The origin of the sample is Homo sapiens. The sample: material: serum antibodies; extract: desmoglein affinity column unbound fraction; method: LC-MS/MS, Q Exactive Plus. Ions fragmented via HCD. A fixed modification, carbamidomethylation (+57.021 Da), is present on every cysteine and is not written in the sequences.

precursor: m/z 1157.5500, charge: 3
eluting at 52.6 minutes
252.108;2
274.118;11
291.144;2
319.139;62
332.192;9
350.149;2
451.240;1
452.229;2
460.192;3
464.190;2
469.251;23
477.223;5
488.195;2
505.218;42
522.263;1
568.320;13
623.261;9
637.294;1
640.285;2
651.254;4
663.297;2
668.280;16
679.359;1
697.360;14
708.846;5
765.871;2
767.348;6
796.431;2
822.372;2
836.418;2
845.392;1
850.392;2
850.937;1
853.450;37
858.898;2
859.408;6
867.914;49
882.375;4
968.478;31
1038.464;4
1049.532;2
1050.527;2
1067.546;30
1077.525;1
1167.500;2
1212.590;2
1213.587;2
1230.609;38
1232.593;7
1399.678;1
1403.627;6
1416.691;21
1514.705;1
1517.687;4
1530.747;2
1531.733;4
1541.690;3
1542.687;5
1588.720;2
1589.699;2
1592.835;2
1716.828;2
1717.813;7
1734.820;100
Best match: VTCVVVDVSHEDPEVQFNWYVDGVEVHNAK
Chance of being right: 0.90
Close rivals: none found
Elemental formula: C154H228N40O50S
Mass error: +1.0 ppm
Share of listed intensity explained: 38%
Protein: Immunoglobulin heavy constant gamma 2 (IGHG2, P01859)
Position in protein: 138-167
Neutral mass: 3469.628 Da
Marked peaks:
252.108;2 "n/a"
274.118;11 "n/a"
291.144;2 "n/a"
319.139;62 "n/a"
332.192;9 "y3"
350.149;2 "n/a"
451.240;1 "y4-H2O"
452.229;2 "y4-NH3"
460.192;3 "n/a"
464.190;2 "NWY internal"
469.251;23 "y4"
477.223;5 "n/a"
488.195;2 "n/a"
505.218;42 "n/a"
522.263;1 "n/a"
568.320;13 "y5"
623.261;9 "n/a"
637.294;1 "n/a"
640.285;2 "n/a"
651.254;4 "n/a"
663.297;2 "n/a"
668.280;16 "n/a"
679.359;1 "n/a"
697.360;14 "y6"
708.846;5 "y12^2+"
765.871;2 "y13^2+"
767.348;6 "n/a"
796.431;2 "y7"
822.372;2 "n/a"
836.418;2 "y8-NH3"
845.392;1 "n/a"
850.392;2 "n/a"
850.937;1 "n/a"
853.450;37 "y8"
858.898;2 "n/a"
859.408;6 "n/a"
867.914;49 "n/a"
882.375;4 "n/a"
968.478;31 "y9"
1038.464;4 "n/a"
1049.532;2 "y10-H2O"
1050.527;2 "y10-NH3"
1067.546;30 "y10"
1077.525;1 "n/a"
1167.500;2 "n/a"
1212.590;2 "y11-H2O"
1213.587;2 "y11-NH3"
1230.609;38 "y11"
1232.593;7 "n/a"
1399.678;1 "n/a"
1403.627;6 "n/a"
1416.691;21 "y12"
1514.705;1 "n/a"
1517.687;4 "n/a"
1530.747;2 "n/a"
1531.733;4 "n/a"
1541.690;3 "n/a"
1542.687;5 "n/a"
1588.720;2 "n/a"
1589.699;2 "n/a"
1592.835;2 "n/a"
1716.828;2 "n/a"
1717.813;7 "n/a"
1734.820;100 "n/a"